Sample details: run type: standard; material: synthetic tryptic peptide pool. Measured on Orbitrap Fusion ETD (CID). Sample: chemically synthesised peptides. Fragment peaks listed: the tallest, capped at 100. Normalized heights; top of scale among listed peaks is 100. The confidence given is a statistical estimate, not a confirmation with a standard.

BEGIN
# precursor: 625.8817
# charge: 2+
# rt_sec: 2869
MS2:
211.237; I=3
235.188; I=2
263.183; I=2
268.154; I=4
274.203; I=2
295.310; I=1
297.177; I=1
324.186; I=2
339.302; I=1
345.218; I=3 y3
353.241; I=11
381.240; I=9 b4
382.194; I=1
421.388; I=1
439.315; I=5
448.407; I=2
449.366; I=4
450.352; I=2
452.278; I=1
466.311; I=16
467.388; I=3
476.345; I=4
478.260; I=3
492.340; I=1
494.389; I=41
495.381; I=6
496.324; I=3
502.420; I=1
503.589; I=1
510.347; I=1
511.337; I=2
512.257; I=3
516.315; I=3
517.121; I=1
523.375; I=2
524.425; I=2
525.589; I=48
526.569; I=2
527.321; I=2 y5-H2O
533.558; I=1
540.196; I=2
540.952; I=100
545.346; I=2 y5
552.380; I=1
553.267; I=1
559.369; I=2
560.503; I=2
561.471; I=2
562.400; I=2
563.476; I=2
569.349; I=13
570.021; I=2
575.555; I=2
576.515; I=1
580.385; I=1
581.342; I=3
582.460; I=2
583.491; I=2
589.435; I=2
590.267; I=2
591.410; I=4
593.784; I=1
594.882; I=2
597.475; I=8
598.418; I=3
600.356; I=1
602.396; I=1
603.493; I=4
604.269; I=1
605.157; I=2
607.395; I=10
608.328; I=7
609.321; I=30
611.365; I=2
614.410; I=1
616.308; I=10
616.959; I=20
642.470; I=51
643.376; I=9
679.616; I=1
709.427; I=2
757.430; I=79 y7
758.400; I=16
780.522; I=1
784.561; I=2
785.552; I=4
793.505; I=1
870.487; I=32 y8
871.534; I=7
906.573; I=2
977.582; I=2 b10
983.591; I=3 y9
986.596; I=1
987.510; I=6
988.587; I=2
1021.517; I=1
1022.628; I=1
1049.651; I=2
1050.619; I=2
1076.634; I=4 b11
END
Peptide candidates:
  GPLLLDPSLAVR - secure
Modifications: none | Calculated mass: 1249.7394 Da | Mass error: +7.5 ppm | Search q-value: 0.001 | Observed mass: 1249.749 Da | Order taken from the database: G1-L3, D6-P7, S8-L9